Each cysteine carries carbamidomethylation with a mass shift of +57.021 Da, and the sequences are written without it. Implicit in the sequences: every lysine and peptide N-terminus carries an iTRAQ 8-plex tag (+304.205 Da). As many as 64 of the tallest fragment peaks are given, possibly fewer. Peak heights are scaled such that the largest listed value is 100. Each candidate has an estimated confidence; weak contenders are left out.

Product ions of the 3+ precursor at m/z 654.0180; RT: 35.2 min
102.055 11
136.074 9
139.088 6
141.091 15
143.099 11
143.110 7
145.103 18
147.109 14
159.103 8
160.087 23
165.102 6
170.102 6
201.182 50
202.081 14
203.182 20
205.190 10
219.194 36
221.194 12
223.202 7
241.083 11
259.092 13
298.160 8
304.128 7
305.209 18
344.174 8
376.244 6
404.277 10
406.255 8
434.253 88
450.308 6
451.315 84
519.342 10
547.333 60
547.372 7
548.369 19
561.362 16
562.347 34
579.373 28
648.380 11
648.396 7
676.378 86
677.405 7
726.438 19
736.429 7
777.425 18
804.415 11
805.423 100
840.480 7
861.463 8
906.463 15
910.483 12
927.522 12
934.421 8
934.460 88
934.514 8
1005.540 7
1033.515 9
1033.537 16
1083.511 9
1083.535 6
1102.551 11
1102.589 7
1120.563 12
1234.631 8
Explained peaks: {"451.315": "y1", "579.373": "y2", "726.438": "y3", "840.480": "y4", "927.522": "y5", "434.253": "b1", "547.333": "b2", "676.378": "b3", "805.423": "b4", "934.460": "b5", "1033.537": "b6", "1120.563": "b7", "1234.631": "b8", "561.362": "y2-H2O", "562.347": "y2-NH3", "910.483": "y5-NH3", "1102.551": "b7-H2O", "406.255": "a1", "519.342": "a2", "648.380": "a3", "777.425": "a4", "906.463": "a5", "1005.540": "a6", "202.081": "SN internal", "241.083": "EE-H2O internal", "259.092": "EE internal", "102.055": "immonium E", "305.209": "cleaved tag"}
Best match: ELEEEVSNFQK 0.99
Modified residues: only the fixed ones
Theoretical neutral mass: 1959.0410 Da
Matched intensity: 66%
Bonds covered: 10 of 10
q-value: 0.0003
Protein's organism: Mus musculus

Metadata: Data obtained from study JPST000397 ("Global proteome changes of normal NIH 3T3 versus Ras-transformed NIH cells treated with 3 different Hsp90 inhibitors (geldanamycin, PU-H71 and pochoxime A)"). The analysed material came from Mus musculus. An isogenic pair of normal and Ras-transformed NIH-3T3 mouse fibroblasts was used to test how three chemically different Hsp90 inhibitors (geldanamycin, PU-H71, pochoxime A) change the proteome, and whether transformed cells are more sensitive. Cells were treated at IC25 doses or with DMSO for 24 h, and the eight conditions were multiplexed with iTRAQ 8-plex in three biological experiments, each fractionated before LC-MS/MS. Experimental condition: material: cultured fibroblast cells; time: 24 h treatment; medium: DMEM with 10% fetal bovine serum; mixed in run: normal NIH-3T3 and Ras-transformed NIH-3T3 cells treated with vehicle (DMSO), geldanamycin, PU-H71 or pochoxime A. The digest was prepared with trypsin. Run on TripleTOF 5600.